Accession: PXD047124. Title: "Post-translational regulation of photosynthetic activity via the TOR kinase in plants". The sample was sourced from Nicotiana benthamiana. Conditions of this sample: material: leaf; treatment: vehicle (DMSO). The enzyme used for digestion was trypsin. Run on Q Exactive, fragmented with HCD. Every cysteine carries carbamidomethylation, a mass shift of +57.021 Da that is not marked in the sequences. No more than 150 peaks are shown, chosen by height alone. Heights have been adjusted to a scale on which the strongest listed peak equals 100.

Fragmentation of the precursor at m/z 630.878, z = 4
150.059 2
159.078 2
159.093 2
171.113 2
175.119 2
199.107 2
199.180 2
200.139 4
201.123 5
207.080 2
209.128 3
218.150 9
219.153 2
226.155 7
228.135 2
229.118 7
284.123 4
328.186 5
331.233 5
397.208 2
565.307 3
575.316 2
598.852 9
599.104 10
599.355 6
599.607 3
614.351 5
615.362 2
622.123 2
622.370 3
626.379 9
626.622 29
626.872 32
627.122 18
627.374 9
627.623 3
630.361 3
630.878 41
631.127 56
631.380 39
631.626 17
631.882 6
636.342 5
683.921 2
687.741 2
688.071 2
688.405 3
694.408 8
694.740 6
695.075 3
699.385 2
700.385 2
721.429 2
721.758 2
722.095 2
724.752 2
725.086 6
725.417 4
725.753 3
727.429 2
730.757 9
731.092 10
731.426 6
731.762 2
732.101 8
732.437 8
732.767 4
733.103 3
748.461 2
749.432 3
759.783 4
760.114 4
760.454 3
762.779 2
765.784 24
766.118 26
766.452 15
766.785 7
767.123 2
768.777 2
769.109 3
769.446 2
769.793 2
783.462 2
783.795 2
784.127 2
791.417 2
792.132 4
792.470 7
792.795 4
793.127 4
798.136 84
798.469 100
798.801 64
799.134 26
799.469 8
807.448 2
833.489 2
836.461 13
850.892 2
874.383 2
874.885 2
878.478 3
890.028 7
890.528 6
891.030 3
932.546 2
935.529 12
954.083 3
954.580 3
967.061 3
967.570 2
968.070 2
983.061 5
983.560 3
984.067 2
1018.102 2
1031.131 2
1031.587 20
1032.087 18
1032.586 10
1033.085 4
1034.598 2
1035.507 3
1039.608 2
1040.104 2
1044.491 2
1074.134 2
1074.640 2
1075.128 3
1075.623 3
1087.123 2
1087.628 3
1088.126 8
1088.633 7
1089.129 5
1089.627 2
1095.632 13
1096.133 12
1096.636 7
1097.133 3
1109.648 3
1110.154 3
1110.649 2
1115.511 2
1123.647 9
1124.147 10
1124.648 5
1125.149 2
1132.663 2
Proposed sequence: KPTITSREIQTAVRLVLPGELAK - confident, 98%
Chemical formula: C112H198N32O33 | Backbone bonds with an ion: 10 of 22 | Order not shown by the fragments: T3-I4, T5-Q10, T11-V16, P18-G19
Fragment ions: int. AV at 171.113, int. PT at 199.107, y(2)-18 at 200.139, y(2)-17 at 201.123, b(2)-17 at 209.128, y(2) at 218.150, y(2) iso1 at 219.153, b(2) at 226.155, int. PGE at 284.123, y(3) at 331.233, int. LPGE at 397.208, y(22)^4 at 598.852, y(22)^4 iso1 at 599.104, y(22)^4 iso2 at 599.355, y(22)^4 iso3 at 599.607, y(6) at 614.351, precursor-18^4 at 626.379, precursor-17^4 at 626.622, precursor-17^4 iso1 at 626.872, precursor-17^4 iso2 at 627.122, precursor-17^4 iso3 at 627.374, precursor^4 at 630.878, precursor^4 iso1 at 631.127, precursor^4 iso2 at 631.380, precursor^4 iso3 at 631.626, y(13)^2 at 683.921, b(19)^3 at 687.741, b(19)^3 iso1 at 688.071, b(19)^3 iso2 at 688.405, y(19)^3 at 694.408, y(19)^3 iso1 at 694.740, y(19)^3 iso2 at 695.075, y(7) at 727.429, b(20)^3 at 730.757, b(20)^3 iso1 at 731.092, b(20)^3 iso2 at 731.426, b(20)^3 iso3 at 731.762, y(21)^3 at 765.784, y(21)^3 iso1 at 766.118, y(21)^3 iso2 at 766.452, y(21)^3 iso3 at 766.785, b(22)^3 at 792.132, b(22)^3 iso1 at 792.470, y(22)^3 at 798.136, y(22)^3 iso1 at 798.469, y(22)^3 iso2 at 798.801, y(22)^3 iso3 at 799.134, b(17)^2 at 954.083, b(17)^2 iso1 at 954.580, b(20)-17^2 at 1087.123, b(20)-17^2 iso1 at 1087.628, b(20)^2 at 1095.632, b(20)^2 iso1 at 1096.133, b(20)^2 iso2 at 1096.636, b(20)^2 iso3 at 1097.133